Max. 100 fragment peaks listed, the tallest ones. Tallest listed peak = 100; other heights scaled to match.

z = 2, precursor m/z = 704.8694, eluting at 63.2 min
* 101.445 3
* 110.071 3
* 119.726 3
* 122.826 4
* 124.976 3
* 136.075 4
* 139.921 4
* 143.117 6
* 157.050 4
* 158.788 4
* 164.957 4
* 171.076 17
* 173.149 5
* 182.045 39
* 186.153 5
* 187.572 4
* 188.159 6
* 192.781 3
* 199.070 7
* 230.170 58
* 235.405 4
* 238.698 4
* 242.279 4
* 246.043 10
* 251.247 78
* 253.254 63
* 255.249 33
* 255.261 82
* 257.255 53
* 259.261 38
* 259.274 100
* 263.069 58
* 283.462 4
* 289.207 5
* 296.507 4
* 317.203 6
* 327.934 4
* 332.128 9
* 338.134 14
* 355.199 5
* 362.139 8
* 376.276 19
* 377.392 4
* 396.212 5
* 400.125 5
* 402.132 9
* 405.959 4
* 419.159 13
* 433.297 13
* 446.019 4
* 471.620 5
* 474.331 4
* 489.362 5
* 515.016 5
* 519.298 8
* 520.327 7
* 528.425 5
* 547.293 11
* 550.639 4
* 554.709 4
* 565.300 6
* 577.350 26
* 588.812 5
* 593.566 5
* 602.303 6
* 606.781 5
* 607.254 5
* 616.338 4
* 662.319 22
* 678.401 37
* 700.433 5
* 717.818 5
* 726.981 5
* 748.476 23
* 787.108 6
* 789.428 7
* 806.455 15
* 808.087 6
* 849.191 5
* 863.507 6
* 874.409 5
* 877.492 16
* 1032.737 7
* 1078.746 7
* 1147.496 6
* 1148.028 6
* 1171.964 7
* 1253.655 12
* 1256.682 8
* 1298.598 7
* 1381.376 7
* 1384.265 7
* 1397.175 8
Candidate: DM[Oxidation]VGIAQTGSGK[TMT6plex], 0.99
Modified residues: oxidation on M2 and a TMT 6/10/11-plex tag on K12
Molecular formula: C55[13C]4H102N15[15N]O21S
Calculated monoisotopic mass: 1407.7231 Da
Error: +0.8 ppm
Explained intensity: 23%
Backbone bonds with an ion: 10 of 11
Stretches of unproven order: D1-M2
Peak identities: 199.07 b2-CH4SO+, 230.17 cleaved tag, 263.07 b2+, 362.14 b3+, 376.28 y1+, 419.16 b4+, 433.30 y2+, 520.33 y3+, 577.35 y4+, 678.40 y5+, 789.43 y6-NH3+, 806.46 y6+, 877.49 y7+

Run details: Organism of origin: Mytilus galloprovincialis. Recorded for this sample: run type: fraction series; material: hemocytes; tmt mix: 5 control and 5 Vibrio splendidus infected pools; fraction: high pH fraction 3. The proteins underwent trypsin digestion. Recorded on LTQ Orbitrap Elite.